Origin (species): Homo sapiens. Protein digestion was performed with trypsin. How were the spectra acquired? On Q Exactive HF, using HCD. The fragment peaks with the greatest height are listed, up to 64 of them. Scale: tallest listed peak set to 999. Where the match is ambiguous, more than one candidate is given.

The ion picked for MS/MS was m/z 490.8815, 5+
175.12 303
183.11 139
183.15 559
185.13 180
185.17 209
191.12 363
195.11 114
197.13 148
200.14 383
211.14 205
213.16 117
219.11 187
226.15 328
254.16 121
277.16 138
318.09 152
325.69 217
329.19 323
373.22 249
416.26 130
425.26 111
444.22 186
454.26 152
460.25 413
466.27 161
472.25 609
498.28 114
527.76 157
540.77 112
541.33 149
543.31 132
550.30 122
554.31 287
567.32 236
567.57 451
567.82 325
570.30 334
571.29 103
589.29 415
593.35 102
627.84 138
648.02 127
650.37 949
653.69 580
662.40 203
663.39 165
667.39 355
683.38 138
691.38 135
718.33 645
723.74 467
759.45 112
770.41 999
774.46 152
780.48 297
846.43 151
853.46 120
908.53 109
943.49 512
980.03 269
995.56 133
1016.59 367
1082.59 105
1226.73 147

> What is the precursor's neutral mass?
First m/z − 1.00728, then × 5: 2449.371 Da.

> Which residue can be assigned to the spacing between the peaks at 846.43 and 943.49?
The step is 97.06; proline (P) has residue mass 97.05 and matches it.

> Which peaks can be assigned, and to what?
mz,ion
175.12,y1 +R
373.22,y3 +PT
460.25,y4 +S
589.29,y5 +E
718.33,y6 +E
846.43,y7 +K
943.49,y8 +P
472.25,y8^2+
853.46,y15^2+
980.03,y17^2+ +PR
653.69,y17^3+
691.38,y18^3+ +L
723.74,y19^3+ +P
185.13,b2 +AL
571.29,y5-H2O
527.76,y9-H2O^2+

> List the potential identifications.
ALPPLPRPPTPKLEPKEESPTR [99%]

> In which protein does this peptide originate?
NAD-dependent protein deacylase sirtuin-6 (SIRT6, Q8N6T7), residues 285 to 306.

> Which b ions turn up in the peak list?
b2.

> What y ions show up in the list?
y1, y3, y4, y5, y6, y7, y8, y15, y17, y18 and y19.

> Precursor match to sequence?
Taking 490.8811 as the calculated m/z, the error equals +0.7 ppm.